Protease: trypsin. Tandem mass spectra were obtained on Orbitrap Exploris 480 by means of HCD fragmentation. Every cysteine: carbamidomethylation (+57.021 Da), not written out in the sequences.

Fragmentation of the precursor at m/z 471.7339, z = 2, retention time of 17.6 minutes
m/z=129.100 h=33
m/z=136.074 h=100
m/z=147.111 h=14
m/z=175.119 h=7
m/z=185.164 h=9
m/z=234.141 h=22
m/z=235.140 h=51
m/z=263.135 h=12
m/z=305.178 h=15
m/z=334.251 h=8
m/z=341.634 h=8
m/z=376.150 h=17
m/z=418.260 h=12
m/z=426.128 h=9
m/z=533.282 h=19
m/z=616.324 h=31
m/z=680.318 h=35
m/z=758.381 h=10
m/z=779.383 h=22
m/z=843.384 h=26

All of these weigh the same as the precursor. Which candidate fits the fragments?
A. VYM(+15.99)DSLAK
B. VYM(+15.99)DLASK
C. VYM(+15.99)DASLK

(B)
In terms of matched b and y ions, the counts are 6 for A, 8 for B and 6 for C.

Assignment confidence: very high
Peak labels:
  136.074 imm. Y
  235.140 a2
  680.318 y6
  129.100 y1-18
  616.324 y6-64
  843.384 y7
  779.383 y7-64
  234.141 y2
  533.282 y5
  376.150 int M(+15.99)DL
  305.178 y3
  147.111 y1
  418.260 y4
  263.135 b2
  426.128 int YM(+15.99)D